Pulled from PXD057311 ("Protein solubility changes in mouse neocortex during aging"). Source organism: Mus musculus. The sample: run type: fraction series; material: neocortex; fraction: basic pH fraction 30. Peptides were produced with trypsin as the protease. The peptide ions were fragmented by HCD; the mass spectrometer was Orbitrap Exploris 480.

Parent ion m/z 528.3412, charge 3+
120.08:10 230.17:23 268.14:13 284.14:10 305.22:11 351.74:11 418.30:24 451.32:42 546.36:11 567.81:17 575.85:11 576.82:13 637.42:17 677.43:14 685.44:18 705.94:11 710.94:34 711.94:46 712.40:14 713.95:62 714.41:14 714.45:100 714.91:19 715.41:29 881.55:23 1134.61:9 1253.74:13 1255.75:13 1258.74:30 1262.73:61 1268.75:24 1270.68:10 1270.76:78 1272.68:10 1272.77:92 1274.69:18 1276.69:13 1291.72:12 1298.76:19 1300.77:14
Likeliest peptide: [TMTpro]-IQRPFSVK[TMTpro]
Est. probability: 99%
Modified residues: a TMTpro tag on the N-terminus and a TMTpro tag on K8
Formula: C61[13C]14H125N15[15N]4O17
Protein match: Tyrosine 3-monooxygenase (Th, P24529)
Protein positions: 452-459
Species: Mus musculus
What each peak is:
y1 451.32
y3 637.42
y5 881.55
b1 418.30
b2 546.36
b3++ 351.74
b3-NH3 685.44
Imm-F 120.08
intact tag 305.22